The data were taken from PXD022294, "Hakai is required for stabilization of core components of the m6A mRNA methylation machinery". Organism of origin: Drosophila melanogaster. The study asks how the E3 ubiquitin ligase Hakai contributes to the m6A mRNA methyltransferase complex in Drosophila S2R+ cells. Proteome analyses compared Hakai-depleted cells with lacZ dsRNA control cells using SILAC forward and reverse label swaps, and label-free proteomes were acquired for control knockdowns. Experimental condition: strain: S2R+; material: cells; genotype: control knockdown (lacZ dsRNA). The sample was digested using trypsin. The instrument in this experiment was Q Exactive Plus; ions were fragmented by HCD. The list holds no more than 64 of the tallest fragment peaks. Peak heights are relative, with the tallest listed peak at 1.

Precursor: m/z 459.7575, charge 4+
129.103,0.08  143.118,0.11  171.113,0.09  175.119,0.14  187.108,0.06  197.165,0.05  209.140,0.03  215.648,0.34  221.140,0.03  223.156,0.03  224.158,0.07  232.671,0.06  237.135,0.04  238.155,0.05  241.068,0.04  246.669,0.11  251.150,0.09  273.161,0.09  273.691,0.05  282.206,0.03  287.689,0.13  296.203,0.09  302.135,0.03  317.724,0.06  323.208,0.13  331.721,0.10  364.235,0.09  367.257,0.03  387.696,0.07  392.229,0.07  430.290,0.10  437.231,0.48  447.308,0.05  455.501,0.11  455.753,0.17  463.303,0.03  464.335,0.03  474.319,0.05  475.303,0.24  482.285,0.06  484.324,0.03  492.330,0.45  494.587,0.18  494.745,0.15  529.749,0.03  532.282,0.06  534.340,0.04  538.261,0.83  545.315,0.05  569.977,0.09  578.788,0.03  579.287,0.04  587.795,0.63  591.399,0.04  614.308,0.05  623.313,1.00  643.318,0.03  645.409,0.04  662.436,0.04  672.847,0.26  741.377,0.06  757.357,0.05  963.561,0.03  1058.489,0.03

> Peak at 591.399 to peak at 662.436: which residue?
gap=71.037; residue=alanine (A); residue mass=71.037

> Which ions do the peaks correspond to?
143.118 VA-28 internal, 171.113 VA internal, 175.119 y1, 187.108 VS internal, 209.140 HV-28 internal, 215.648 y3^2+, 223.156 LH-28 internal, 237.135 HV internal, 238.155 b4-17^2+, 246.669 b4^2+, 251.150 LH internal, 273.161 y4^2+, 287.689 b5-17^2+, 296.203 b5^2+, 302.135 VSD internal, 323.208 b6-17^2+, 331.721 b6^2+, 364.235 LLH internal, 387.696 y6^2+, 430.290 y3, 437.231 y7^2+, 455.501 precursor-17^4+, 455.753 precursor-17^4+ 13C, 463.303 LLHV internal, 464.335 a4, 474.319 b4-18, 475.303 b4-17, 482.285 b9^2+, 492.330 b4, 494.587 y13^3+, 494.745 y8^2+, 529.749 y9-17^2+, 532.282 y14^3+, 538.261 y9^2+, 545.315 y4, 569.977 y15^3+, 578.788 y10-18^2+, 579.287 y10-17^2+, 587.795 y10^2+, 591.399 b5, 614.308 y11-18^2+, 623.313 y11^2+, 643.318 y5-17, 645.409 b6-17, 662.436 b6, 672.847 y12^2+, 741.377 y13^2+, 757.357 y6-17, 963.561 b9, 1058.489 y9-17

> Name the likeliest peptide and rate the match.
KLLHVAVSDVNDDVRR
Match confidence: 0.99

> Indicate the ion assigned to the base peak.
The peak at m/z 623.313 belongs to y11^2+, i.e. the last 11 residues (AVSDVNDDVRR), charge 2+.

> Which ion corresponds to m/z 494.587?
Peak m/z 494.587 -> y13^3+: the last 13 residues (HVAVSDVNDDVRR), charge 3+.

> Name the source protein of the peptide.
26S proteasome non-ATPase regulatory subunit 1 (Rpn2, Q9V3P6), residues 616 to 631.